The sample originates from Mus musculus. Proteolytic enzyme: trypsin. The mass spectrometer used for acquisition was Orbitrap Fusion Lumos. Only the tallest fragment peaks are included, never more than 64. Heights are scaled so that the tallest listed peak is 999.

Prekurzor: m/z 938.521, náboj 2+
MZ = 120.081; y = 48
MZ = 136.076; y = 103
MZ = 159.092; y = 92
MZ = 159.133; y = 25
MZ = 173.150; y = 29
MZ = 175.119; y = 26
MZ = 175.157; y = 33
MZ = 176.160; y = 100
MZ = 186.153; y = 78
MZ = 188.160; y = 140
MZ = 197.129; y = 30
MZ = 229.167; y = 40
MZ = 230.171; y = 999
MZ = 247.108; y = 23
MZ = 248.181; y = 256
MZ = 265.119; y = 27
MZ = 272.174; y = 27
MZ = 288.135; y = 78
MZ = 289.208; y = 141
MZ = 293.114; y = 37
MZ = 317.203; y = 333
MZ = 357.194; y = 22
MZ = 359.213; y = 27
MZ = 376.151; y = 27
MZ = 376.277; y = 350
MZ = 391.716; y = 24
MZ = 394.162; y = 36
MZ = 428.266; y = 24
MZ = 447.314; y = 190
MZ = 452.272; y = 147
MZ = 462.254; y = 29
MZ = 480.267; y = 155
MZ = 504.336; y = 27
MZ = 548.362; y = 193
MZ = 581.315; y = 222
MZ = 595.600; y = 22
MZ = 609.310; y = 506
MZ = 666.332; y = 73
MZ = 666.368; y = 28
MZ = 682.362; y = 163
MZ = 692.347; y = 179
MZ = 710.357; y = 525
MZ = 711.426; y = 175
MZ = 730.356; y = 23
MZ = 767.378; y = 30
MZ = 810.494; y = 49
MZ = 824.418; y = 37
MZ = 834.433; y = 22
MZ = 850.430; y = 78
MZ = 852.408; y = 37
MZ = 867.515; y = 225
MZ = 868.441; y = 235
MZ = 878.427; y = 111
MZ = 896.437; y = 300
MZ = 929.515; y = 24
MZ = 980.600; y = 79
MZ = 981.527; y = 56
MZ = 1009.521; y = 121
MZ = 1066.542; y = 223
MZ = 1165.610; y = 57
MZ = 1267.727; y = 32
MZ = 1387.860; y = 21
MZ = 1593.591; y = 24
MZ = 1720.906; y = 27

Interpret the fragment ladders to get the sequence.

Neutral precursor mass: 1875.027 Da, from m/z 938.521 at charge 2+.

y ions: C-terminus first, starting mass water plus a proton (19.018):
y1 376.277: +357.259 = K(+229.16)
y2 447.314: +71.037 = A
y3 548.362: +101.048 = T
y4 711.426: +163.064 = Y
y5 810.494: +99.068 = V
y6 867.515: +57.021 = G
y7 980.600: +113.085 = L/I
y9 1267.727: +287.127 = a gap that could be M + R, or T + W
From the end of the y ladder to the whole peptide (MH+): 608.31 = a gap, left open

b series, read from the N-terminus, starting from a proton (1.007):
b1 317.203: +316.196 = S with the terminal +229.16
b2 480.267: +163.064 = Y
b3 609.310: +129.043 = E
b4 710.357: +101.047 = T
b5 896.437: +186.080 = W
b6 1009.521: +113.084 = L/I
b7 1066.542: +57.021 = G
b8 1165.610: +99.068 = V

It matches [+229.1629]-SYETWIGVYTAK[+229.1629], which is 1875.018 Da by calculation. The ladders do not distinguish L from I.

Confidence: secure
Peak annotations:
376.277,y1+ +K[+229.1629]
447.314,y2+ +A
548.362,y3+ +T
711.426,y4+ +Y
810.494,y5+ +V
867.515,y6+ +G
980.600,y7+ +I
1267.727,y9+ +TW
317.203,b1+ +[+229.1629]-S
480.267,b2+ +Y
609.310,b3+ +E
710.357,b4+ +T
896.437,b5+ +W
1009.521,b6+ +I
1066.542,b7+ +G
1165.610,b8+ +V
462.254,b2-H2O+
692.347,b4-H2O+
878.427,b5-H2O+
289.208,a1+
452.272,a2+
581.315,a3+
682.362,a4+
868.441,a5+
981.527,a6+
929.515,prec-H2O++
247.108,YT-H2O internal
265.119,YT internal
288.135,TW internal
293.114,YE internal
357.194,WIG internal
376.151,YET-H2O internal
394.162,YET internal
136.076,imm(Y)
159.092,imm(W)
230.171,whole tag